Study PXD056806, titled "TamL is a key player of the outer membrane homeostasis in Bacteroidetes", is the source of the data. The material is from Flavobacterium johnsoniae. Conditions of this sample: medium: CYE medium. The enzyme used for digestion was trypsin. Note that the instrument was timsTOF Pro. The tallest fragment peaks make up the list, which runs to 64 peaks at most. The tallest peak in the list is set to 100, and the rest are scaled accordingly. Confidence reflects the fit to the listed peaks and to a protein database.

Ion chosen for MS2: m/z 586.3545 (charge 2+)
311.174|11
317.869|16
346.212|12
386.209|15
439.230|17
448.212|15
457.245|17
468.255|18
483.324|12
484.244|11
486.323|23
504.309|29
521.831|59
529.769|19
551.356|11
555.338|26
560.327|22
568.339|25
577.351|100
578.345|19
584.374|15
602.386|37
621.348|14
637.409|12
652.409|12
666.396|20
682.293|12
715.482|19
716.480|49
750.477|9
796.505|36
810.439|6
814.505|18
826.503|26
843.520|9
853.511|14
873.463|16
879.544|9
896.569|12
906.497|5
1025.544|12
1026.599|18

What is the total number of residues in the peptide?
Peptide length = 10 residues.

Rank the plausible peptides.
EAKQLLLTQK
Match confidence: 99%

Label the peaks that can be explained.
b3-H2O 311.174
b4-H2O 439.230
b4 457.245
y8^2 486.323
b9-H2O^2 504.309
y9^2 521.831
prec-H2O^2 577.351
y5-H2O 584.374
y5 602.386
b6-NH3 666.396
y6 715.482
b7 796.505
y7-NH3 826.503
y7 843.520
b8-H2O 879.544

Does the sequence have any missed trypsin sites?
The sequence shows 1: after K3.